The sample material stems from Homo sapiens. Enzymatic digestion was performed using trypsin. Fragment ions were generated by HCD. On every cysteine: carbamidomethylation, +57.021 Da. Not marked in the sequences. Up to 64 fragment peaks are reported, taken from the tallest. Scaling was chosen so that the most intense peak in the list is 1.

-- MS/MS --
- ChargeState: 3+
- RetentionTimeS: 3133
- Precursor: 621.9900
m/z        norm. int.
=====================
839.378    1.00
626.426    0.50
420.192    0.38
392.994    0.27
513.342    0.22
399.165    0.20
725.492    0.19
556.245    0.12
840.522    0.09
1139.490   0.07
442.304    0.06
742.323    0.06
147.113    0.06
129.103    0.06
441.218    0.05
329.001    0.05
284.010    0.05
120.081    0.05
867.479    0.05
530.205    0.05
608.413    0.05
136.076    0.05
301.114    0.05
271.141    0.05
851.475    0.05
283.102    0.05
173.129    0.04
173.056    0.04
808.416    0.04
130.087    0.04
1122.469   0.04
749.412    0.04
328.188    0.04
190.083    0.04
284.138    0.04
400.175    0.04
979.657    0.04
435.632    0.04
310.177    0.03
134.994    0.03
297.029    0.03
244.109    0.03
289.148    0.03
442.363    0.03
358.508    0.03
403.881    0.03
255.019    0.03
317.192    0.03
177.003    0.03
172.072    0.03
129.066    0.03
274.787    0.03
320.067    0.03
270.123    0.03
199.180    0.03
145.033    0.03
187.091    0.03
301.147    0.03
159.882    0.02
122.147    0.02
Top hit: KSILALVDGQPWDMYK
Posterior probability: 90%
Not ruled out: none
Chemical formula: C86H134N20O24S; Theoretical neutral mass: 1862.9601 Da; Precursor mass error: -6.4 ppm; Bonds covered: 11 of 15; Protein: Large ribosomal subunit protein mL39 (MRPL39, Q9NYK5); Protein positions: 102-117; Taxon: Homo sapiens; Observed mass: 1862.948 Da; Residues the ladder does not order: K1-L4, G9-Q10
Peak identities: 147.113 is y1; 310.177 is y2; 441.218 is y3; 556.245 is y4; 742.323 is y5; 839.378 is y6; 420.192 is y6^2; 1139.490 is y9; 442.304 is b4; 513.342 is b5; 626.426 is b6; 725.492 is b7; 840.522 is b8; 129.103 is y1-H2O; 130.087 is y1-NH3; 1122.469 is y9-NH3; 608.413 is b6-H2O; 173.056 is internal-DG; 284.138 is internal-PW; 301.114 is internal-DGQ; 328.188 is internal-LVD; 399.165 is internal-PWD; 530.205 is internal-PWDM; 136.076 is imm Y